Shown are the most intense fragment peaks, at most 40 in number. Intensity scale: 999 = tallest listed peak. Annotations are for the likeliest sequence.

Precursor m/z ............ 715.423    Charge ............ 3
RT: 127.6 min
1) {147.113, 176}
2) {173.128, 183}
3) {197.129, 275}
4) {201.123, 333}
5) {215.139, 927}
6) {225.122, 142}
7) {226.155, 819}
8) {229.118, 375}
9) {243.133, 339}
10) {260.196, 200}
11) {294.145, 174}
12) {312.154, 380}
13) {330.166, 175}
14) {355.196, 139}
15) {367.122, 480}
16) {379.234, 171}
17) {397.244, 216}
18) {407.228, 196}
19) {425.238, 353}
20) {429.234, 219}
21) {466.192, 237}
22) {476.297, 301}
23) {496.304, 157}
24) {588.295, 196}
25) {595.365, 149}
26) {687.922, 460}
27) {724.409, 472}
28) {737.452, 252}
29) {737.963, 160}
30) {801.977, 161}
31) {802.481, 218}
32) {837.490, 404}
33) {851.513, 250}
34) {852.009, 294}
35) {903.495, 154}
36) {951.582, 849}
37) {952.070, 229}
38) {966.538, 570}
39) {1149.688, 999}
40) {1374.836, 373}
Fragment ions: 147.113 y1 +K; 260.196 y2 +L; 951.582 y9; 476.297 y9²⁺; 1149.688 y11 +PT; 1374.836 y13 +PK; 687.922 y13²⁺; 737.452 y14²⁺ +V; 801.977 y15²⁺ +E; 851.513 y16²⁺ +V; 243.133 b2 +EL; 330.166 b3 +S; 225.122 b2-H2O; 312.154 b3-H2O; 425.238 b4-H2O; 215.139 a2; 173.128 internal-LS-CO; 197.129 internal-VP; 201.123 internal-LS; 226.155 internal-PK; 229.118 internal-VE; 429.234 internal-SLVE; 802.481 y15²⁺ 13C; 852.009 y16²⁺ 13C
Peptide: ELSLVEVPKPTPGPLDVILK
ID confidence: fairly confident
Modified residues: none | Elemental formula: C100H170N22O29 | Monoisotopic mass: 2143.2504 Da | Backbone bonds with an ion: 10 of 19 | Protein match: Putative alcohol dehydrogenase I (adh, Q6MJG4) | Position in protein: 12-31 | Precursor neutral mass: 2143.247 Da

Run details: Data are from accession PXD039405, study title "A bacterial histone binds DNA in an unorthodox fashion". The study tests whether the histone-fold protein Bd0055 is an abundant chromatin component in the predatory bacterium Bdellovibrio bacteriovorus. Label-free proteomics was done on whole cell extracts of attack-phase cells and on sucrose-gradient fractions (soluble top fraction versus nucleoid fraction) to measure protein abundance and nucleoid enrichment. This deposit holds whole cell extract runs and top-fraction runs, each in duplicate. The digesting enzyme was trypsin. Fragment ions were generated by HCD.